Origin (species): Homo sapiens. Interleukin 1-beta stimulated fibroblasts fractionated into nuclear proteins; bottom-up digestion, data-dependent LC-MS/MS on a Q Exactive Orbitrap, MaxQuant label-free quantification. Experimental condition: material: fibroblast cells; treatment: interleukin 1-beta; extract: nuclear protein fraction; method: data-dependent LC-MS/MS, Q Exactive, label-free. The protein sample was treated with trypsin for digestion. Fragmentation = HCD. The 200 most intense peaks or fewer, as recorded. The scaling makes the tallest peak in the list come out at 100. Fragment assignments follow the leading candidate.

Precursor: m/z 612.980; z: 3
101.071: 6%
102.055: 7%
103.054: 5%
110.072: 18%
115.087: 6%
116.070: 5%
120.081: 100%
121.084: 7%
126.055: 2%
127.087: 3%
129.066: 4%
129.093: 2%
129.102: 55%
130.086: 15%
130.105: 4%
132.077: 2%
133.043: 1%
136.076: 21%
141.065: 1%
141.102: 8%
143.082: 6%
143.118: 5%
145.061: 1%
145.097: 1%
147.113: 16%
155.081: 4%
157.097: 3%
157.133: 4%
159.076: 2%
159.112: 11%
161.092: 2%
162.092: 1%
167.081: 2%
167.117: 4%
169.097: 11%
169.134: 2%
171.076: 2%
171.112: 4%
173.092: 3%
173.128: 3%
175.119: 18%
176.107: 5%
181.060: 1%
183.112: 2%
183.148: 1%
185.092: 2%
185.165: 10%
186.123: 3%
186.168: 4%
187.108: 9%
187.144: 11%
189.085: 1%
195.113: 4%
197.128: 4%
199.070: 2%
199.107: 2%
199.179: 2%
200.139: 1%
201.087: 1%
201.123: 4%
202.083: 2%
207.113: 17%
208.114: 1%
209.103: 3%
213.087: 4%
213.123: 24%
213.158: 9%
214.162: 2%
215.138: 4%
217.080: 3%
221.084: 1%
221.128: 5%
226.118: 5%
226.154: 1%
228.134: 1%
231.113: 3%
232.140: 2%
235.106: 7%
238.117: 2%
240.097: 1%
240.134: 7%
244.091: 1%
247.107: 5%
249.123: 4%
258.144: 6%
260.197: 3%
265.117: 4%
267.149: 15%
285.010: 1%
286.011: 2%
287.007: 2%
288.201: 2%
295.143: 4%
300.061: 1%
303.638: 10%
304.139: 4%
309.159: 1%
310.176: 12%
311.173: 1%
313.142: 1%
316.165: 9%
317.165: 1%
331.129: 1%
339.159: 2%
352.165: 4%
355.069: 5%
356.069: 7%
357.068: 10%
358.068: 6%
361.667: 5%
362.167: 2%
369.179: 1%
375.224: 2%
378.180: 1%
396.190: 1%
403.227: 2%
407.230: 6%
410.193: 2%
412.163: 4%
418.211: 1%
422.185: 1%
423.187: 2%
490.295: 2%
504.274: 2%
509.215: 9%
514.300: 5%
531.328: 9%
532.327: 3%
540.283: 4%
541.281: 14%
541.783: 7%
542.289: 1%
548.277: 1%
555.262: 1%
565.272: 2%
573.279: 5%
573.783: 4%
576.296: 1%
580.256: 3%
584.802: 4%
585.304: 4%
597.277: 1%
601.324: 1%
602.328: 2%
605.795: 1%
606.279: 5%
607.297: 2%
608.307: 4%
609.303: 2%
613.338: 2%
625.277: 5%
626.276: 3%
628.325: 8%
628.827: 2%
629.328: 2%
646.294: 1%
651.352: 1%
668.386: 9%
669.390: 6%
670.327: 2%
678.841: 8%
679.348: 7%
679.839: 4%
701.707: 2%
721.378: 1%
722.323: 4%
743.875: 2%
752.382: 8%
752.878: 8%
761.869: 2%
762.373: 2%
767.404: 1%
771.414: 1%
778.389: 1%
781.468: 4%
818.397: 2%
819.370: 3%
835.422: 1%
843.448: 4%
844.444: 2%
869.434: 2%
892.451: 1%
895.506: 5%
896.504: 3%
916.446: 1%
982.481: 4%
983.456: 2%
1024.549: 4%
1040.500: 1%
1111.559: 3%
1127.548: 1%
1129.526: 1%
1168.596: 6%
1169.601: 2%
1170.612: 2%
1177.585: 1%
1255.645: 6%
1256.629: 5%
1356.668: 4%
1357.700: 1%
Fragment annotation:
ion	m/z
immonium F	120.081
y1-H2O	129.102
immonium H	110.072
y1	147.113
y1-NH3	130.086
b2-H2O	169.097
a2	159.112
b2	187.108
y4	531.328
y5	668.386
b3-H2O	316.165
y12^2	678.841
y11^2	628.325
y13^2	752.382
y13^2 iso1	752.878
y12^2 iso1	679.348
immonium F iso1	121.084
immonium E	102.055
y11	1255.645
y5 iso1	669.390
y2-H2O	258.144
y10	1168.596
y4-NH3	514.300
y7	895.506
y6	781.468
y1-H2O iso1	130.105
y10^2	584.802
y10^2 iso1	585.304
y8	1024.549
y12	1356.668
y4 iso1	532.327
y7 iso1	896.504
y8-NH3^2	504.274
y10 iso1	1169.601
y3	375.224
y11^2 iso1	628.827
y15^2	869.434
y11^2 iso2	629.328
y10 iso2	1170.612
y12-NH3^2	670.327
parent-NH3^3	607.297
y13-NH3^2	743.875
int. FFT	396.190
y10-NH3^2	576.296
y5-NH3	651.352
int. FFT-H2O	378.180
ID: VSFFTSGSENLHRVEK
Confidence in the match: 99%
Modified residues: none; Theoretical neutral mass: 1835.9166 Da; Matched intensity: 41%; Species: Homo sapiens; Neutral mass: 1835.918 Da; Order not fixed by the main ion series: G7-S8, V14-E15